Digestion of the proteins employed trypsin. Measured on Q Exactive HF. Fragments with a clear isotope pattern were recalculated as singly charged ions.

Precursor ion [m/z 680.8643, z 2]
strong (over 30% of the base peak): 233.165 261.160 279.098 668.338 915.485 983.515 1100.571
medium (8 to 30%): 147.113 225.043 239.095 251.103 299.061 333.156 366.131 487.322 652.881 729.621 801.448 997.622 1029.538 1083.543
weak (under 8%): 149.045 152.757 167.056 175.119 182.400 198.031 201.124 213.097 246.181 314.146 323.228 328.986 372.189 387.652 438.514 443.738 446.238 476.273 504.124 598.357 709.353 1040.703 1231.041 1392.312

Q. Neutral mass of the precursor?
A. First m/z − 1.00728, then × 2: 1359.714 Da.

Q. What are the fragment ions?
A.
mz,ion
147.113,y1 +K
246.181,y2 +V
487.322,y4 +QL
801.448,y7 +ADQ
915.485,y8 +N
1029.538,y9 +N
1100.571,y10 +A
261.160,b2 +IF
446.238,b4 +AN
598.357,y5-NH3
1083.543,y10-NH3
233.165,a2
333.156,int(FAN)

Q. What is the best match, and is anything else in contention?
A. IFANNADQQLVK
Confidence: confident, 99%

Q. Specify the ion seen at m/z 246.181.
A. Ion: y2. m/z: 246.181. Corresponds to the last 2 residues (VK), charge 1+.

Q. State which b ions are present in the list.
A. b2 and b4.

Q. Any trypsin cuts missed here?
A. No missed sites.

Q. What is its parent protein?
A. PCI domain-containing protein 2 (Pcid2, Q8BFV2), residues 117 to 128.